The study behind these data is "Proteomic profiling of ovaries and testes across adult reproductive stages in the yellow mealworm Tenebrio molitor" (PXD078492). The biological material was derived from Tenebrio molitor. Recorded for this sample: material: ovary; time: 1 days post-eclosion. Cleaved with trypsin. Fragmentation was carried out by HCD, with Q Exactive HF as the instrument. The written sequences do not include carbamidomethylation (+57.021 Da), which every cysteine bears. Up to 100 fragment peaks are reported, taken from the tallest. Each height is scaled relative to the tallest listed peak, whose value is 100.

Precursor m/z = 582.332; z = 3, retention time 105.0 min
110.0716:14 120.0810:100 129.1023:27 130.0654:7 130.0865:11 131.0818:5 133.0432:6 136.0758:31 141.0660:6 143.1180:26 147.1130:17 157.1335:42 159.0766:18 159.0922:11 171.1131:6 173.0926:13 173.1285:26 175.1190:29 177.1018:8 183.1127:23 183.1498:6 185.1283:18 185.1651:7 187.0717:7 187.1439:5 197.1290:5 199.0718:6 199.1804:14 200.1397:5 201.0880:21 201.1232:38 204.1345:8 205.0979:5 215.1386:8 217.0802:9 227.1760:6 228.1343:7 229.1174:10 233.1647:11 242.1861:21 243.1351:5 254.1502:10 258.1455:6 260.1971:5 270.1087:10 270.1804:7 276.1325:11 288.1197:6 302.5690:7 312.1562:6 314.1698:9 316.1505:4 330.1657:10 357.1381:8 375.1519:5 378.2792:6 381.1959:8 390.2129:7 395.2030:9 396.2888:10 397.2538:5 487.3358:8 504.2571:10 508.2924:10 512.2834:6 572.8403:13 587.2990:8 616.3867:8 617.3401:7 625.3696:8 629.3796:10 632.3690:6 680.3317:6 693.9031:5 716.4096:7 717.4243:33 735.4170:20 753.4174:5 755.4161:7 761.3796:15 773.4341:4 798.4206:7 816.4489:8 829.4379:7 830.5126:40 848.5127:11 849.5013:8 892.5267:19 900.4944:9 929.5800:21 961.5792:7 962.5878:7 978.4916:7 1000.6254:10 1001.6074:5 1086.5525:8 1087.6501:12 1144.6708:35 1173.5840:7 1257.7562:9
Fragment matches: 175.1190 -> y1 | 487.3358 -> y4 | 616.3867 -> y5 | 717.4243 -> y6 | 830.5126 -> y7 | 929.5800 -> y8 | 1000.6254 -> y9 | 1087.6501 -> y10 | 1144.6708 -> y11 | 572.8403 -> y11++ | 1257.7562 -> y12 | 629.3796 -> y12++ | 693.9031 -> y13++ | 816.4489 -> y16++ | 201.1232 -> b2 | 200.1397 -> y3-NH3++ | 183.1127 -> b2-H2O | 254.1502 -> b3-H2O | 173.1285 -> a2 | 258.1455 -> internal LGS | 270.1087 -> internal ASE-H2O | 288.1197 -> internal ASE | 312.1562 -> internal SEL-H2O | 314.1698 -> internal EAL | 330.1657 -> internal SEL | 375.1519 -> internal SASE
Potential peptides:
- ISASELGSAVITEALKR - confident, 99%
Monoisotopic mass: 1743.9731 Da
Share of listed intensity explained: 32%
Bond coverage: 13 of 16
Protein match: Acetyl-CoA acetyltransferase, cytosolic (GEV33_004311, A0A8J6LMU5)
Residues: 25-41
Species: Tenebrio molitor
Observed mass: 1743.974 Da